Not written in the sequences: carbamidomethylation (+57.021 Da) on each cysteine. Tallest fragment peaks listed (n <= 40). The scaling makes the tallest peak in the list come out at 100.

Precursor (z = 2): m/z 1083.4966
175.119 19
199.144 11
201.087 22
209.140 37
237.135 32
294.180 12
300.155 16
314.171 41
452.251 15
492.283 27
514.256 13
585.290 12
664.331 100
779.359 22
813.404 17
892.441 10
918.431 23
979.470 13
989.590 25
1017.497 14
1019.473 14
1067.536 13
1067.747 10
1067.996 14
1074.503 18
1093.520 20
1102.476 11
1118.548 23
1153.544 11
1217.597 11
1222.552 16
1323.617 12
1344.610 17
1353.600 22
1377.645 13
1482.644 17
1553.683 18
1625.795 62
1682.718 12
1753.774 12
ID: VVDVAEAEMENSLDPDYAAK
Reliability: very high, 99%
Other candidates: none close
Mods: none | Molecular formula: C92H144N22O36S | Calculated monoisotopic mass: 2164.9834 Da | Error: -2.2 ppm | Matched intensity: 49% | Bonds covered: 14 of 19 | Order not shown by the fragments: P15-D16, Y17-K20
Peak labels: 199.144 = b2 | 201.087 = int. AE | 300.155 = int. VAE | 314.171 = b3 | 452.251 = y4 | 664.331 = y6 | 779.359 = y7 | 813.404 = b8 | 892.441 = y8 | 979.470 = y9 | 1074.503 = p-H2O(2+) | 1093.520 = y10 | 1222.552 = y11 | 1353.600 = y12 | 1482.644 = y13 | 1553.683 = y14 | 1682.718 = y15 | 1753.774 = y16

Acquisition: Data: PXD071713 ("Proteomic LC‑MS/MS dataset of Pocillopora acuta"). Derived from Pocillopora acuta. Sample conditions: material: whole larvae (pool of 10); time: planula larva. Peptides were produced with trypsin as the protease. Peptides were fragmented with HCD and the spectra were recorded on Q Exactive HF.